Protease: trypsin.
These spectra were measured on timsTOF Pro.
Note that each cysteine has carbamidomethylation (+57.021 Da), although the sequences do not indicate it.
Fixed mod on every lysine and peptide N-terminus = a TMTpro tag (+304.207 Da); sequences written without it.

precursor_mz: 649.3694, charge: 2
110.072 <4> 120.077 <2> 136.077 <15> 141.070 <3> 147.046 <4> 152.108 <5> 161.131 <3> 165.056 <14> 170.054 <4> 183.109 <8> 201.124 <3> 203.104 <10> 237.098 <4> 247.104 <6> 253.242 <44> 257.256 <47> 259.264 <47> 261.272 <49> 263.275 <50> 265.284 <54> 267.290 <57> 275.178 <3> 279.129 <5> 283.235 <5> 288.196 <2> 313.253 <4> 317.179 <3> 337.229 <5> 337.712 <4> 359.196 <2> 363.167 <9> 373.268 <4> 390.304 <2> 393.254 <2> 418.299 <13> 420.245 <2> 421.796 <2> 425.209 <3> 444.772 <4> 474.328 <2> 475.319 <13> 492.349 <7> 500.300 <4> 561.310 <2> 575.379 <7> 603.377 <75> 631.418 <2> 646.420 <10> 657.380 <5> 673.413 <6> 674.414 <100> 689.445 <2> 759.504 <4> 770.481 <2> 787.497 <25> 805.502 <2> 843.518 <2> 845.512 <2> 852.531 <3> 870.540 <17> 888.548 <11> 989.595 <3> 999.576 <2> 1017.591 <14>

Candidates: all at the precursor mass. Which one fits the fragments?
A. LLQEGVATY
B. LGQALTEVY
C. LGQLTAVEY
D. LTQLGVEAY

LGQALTEVY, labeled B. Matched b and y ion counts: 2 for A, 7 for B, 4 for C and 1 for D.

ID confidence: 99%
Assignments:
Imm-Y 136.077
a1+ 390.304
b1+ 418.299
b2+ 475.319
a3+ 575.379
b3+ 603.377
a4+ 646.420
b4+ 674.414
a5+ 759.504
b5+ 787.497
b6-H2O+ 870.540
b6+ 888.548
a7+ 989.595
b7-H2O+ 999.576
b7+ 1017.591